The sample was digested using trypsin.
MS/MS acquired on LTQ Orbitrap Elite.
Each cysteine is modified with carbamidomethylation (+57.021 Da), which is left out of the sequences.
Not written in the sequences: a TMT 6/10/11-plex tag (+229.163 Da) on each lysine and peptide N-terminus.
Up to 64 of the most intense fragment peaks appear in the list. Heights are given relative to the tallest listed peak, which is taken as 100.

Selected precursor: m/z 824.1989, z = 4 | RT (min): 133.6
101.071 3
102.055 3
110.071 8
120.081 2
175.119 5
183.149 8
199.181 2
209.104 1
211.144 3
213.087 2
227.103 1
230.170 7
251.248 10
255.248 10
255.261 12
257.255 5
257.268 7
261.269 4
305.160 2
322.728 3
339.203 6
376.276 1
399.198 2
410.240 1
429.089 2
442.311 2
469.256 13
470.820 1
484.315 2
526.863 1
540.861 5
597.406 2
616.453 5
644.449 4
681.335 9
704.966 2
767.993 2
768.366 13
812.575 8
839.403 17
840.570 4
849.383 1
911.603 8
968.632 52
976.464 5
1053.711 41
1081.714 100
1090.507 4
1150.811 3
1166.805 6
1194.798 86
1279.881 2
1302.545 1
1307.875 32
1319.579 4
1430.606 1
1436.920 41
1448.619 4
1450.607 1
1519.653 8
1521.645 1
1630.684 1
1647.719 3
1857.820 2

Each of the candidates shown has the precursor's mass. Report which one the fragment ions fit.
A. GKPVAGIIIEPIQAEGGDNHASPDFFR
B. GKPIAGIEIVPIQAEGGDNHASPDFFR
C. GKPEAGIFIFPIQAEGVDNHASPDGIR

(A)

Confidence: 0.99
Peak assignments: 101.071 [Q immonium], 102.055 [E immonium], 110.071 [H immonium], 120.081 [F immonium], 175.119 [y1], 183.149 [PI-CO internal], 209.104 [HA internal], 211.144 [PI internal], 213.087 [PD internal], 227.103 [EP internal], 230.170 [intact tag], 305.160 [y2-NH3], 322.728 [b2^2+], 339.203 [PIQ internal], 410.240 [PIQA internal], 469.256 [y3], 616.453 [a2], 644.449 [b2], 681.335 [y5], 768.366 [y6], 812.575 [a4], 839.403 [y7], 840.570 [b4], 911.603 [b5], 968.632 [b6], 976.464 [y8], 1081.714 [b7], 1090.507 [y9], 1166.805 [a8], 1194.798 [b8], 1279.881 [a9], 1302.545 [y12-NH3], 1307.875 [b9], 1319.579 [y12], 1430.606 [y13-H2O], 1436.920 [b10], 1448.619 [y13], 1519.653 [y14], 1630.684 [y15-NH3], 1647.719 [y15]